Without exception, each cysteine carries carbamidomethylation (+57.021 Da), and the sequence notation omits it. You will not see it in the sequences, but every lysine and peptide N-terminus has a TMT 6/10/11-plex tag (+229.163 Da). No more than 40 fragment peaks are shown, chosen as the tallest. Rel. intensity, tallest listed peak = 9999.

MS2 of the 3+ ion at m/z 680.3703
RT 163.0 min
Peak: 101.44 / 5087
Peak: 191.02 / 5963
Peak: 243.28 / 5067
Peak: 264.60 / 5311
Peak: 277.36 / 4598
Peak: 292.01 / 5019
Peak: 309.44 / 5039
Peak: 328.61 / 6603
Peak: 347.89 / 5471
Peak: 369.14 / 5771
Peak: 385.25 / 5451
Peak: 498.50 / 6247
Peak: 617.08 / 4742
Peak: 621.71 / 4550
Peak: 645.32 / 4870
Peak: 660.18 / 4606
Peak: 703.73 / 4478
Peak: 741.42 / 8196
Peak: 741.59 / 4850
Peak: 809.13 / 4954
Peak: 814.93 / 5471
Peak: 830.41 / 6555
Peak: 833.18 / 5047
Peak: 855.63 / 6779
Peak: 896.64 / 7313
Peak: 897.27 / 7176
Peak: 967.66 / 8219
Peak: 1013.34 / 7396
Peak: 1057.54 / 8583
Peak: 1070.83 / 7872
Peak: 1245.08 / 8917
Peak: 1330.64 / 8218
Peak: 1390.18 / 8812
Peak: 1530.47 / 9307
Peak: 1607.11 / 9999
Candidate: EQLDDINQLVQPIER (low, 60%)
Precursor neutral mass: 2038.089 Da
Fragment matches: 741.42 [y6], 830.41 [b5], 1057.54 [b7]

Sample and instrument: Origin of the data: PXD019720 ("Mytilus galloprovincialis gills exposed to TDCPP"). Derived from Mytilus galloprovincialis. Conditions of this sample: run type: fraction series; material: gills; mixed conditions: control, solvent control (acetone) and TDCPP 10 µg/L at 7 and 28 days; extract: high pH reversed-phase peptide fraction; fraction: fraction 2. Enzymatic digestion was performed using trypsin. Acquired on LTQ Orbitrap Elite.